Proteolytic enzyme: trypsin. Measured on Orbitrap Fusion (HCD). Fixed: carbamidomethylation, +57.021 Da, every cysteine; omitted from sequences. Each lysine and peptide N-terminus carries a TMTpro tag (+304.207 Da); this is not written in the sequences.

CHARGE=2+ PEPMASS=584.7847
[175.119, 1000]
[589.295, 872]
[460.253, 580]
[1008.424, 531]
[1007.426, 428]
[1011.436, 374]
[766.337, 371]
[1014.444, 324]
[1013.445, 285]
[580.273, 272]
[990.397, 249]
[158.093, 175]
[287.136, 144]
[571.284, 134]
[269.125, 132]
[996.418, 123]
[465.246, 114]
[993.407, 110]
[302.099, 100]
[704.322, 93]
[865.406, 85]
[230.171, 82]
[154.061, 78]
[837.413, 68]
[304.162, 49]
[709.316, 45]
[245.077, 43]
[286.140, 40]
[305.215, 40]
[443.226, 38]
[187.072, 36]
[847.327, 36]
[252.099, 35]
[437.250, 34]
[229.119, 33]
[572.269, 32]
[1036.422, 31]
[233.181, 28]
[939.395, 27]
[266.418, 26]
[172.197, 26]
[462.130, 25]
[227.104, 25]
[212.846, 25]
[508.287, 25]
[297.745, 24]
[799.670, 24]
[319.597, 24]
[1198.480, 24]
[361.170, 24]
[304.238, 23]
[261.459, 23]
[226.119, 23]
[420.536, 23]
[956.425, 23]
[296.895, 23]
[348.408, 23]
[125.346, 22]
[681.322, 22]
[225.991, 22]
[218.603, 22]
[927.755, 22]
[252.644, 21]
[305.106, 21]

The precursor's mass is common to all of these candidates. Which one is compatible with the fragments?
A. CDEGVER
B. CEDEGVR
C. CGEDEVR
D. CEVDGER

Answer A: CDEGVER.

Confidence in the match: almost certain
Peak identities: {"158.09": "y1-NH3", "175.12": "y1", "187.07": "int EG", "229.12": "int VE", "245.08": "int DE", "286.14": "int EGV", "287.14": "y2-NH3", "302.10": "int DEG", "304.16": "y2", "305.22": "whole tag", "437.25": "a1", "443.23": "y4-NH3", "460.25": "y4", "465.25": "b1", "571.28": "y5-H2O", "572.27": "y5-NH3", "580.27": "b2", "589.30": "y5", "681.32": "a3", "704.32": "y6", "709.32": "b3", "766.34": "b4", "837.41": "a5", "865.41": "b5"}